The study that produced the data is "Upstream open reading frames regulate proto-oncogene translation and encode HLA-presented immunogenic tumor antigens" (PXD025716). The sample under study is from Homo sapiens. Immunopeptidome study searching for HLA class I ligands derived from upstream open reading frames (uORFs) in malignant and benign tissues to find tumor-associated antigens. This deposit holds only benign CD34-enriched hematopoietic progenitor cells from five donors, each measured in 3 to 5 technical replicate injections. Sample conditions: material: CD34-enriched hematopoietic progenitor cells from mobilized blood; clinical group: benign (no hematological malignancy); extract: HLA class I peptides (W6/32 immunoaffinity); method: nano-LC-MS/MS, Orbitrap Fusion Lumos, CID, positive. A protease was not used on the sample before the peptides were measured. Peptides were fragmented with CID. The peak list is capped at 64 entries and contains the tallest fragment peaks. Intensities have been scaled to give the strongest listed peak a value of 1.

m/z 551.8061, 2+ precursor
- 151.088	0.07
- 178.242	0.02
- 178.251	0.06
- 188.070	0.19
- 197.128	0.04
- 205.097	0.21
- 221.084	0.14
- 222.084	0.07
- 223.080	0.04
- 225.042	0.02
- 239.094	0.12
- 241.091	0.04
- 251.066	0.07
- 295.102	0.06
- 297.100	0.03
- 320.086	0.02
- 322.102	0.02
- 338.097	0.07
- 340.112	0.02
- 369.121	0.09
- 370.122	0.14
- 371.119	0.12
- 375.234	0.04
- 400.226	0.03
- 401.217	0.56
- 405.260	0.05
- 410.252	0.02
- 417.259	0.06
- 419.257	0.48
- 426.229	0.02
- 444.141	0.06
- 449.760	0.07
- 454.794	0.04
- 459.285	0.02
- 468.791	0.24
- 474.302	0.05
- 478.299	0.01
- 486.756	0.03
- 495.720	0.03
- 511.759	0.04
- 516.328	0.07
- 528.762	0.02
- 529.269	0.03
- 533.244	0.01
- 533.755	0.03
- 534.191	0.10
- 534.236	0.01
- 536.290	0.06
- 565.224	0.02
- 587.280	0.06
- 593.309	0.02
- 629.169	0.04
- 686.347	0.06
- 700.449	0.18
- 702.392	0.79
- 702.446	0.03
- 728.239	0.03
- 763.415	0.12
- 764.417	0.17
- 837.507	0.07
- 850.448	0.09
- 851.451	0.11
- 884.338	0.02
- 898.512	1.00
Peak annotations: y1 at 205.097, y3 at 401.217, y5 at 587.280, y6 at 686.347, b3 at 417.259, b4 at 516.328, b6 at 702.392, b7++ at 400.226, b8 at 898.512, b8++ at 449.760, PV internal at 197.128
Proposed peptides:
* RLFVGEPVW - 0.99
Mods: none
Monoisotopic mass: 1101.5971 Da
Precursor mass error: +0.5 ppm
Intensity explained: 44%
Backbone bonds with an ion: 5 of 8
Species: Homo sapiens
Residues whose order the peaks leave open: R1-F3, G5-E6